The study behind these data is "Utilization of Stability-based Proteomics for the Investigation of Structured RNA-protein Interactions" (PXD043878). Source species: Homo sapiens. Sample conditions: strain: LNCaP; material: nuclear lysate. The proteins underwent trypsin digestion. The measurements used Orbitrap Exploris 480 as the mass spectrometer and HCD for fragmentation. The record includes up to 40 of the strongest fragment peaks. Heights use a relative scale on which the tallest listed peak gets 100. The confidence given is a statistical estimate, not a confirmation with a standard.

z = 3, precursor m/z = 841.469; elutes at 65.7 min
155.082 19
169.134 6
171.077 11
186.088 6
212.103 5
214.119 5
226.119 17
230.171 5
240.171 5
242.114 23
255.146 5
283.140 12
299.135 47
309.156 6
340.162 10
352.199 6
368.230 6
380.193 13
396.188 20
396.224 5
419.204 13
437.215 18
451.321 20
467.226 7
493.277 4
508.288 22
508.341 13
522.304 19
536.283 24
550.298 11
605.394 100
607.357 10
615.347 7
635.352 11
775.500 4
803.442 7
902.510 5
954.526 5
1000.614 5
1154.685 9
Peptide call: [Acetyl]-AGAGPAPGLPGAGGPVVPGPGAGIPGK[TMTpro] (good, 90%)
Modifications: acetylation on the N-terminus and a TMTpro tag on K27
Elemental formula: C108[13C]7H185N29[15N]2O32
Monoisotopic mass: 2521.3977 Da
Matched intensity: 70%
Backbone bonds with an ion: 11 of 26
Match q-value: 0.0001
Marked peaks:
605.394 y3
299.135 b4
242.114 b3
451.321 y1
396.188 b5
155.082 int(GP)
437.215 int(PGAGGP)
226.119 int(AGP)
380.193 int(PGPGA)
508.341 y2
283.140 int(GAGP)
171.077 b2
340.162 int(PGAGG)
1154.685 y10
467.226 b6
309.156 int(PGPG)
186.088 int(GAG)
396.224 int(PGAGI)
1000.614 y8
212.103 int(GGP)
214.119 a3
493.277 int(PGLPGA)
775.500 y5